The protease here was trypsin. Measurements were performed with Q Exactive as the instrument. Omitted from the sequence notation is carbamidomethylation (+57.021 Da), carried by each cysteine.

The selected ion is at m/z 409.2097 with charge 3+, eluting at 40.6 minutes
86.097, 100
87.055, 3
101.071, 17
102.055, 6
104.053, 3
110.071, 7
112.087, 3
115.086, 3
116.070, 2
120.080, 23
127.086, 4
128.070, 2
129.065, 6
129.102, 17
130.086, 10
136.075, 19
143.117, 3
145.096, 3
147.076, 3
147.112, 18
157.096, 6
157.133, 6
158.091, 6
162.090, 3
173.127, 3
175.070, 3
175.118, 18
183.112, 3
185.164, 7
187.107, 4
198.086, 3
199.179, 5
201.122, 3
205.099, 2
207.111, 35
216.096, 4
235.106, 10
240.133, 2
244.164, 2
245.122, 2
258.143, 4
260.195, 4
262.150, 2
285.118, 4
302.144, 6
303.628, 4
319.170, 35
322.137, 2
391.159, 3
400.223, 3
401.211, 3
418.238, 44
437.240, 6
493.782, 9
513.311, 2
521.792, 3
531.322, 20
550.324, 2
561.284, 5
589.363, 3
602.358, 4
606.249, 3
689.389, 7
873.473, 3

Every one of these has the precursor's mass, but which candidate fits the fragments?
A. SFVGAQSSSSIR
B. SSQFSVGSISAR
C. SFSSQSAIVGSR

SFSSQSAIVGSR, option C. The b and y ions that match come to 2 for A, 3 for B and 9 for C.

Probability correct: 99%
Fragment assignments: 86.097 (imm L/I), 101.071 (imm Q), 112.087 (imm R-NH3), 120.080 (imm F), 129.102 (int VG-CO), 147.076 (int SS-CO), 157.096 (int VG), 158.091 (y1-NH3), 175.070 (int SS), 175.118 (y1), 198.086 (int SQ-H2O), 207.111 (a2), 216.096 (int SQ), 235.106 (b2), 245.122 (y2-NH3), 262.150 (y2), 302.144 (y3-NH3), 319.170 (y3), 322.137 (b3), 391.159 (b4-H2O), 400.223 (y4-H2O), 401.211 (y4-NH3), 418.238 (y4), 513.311 (y5-H2O), 531.322 (y5), 561.284 (y11-NH3(2+)), 602.358 (y6), 606.249 (b6-H2O), 689.389 (y7)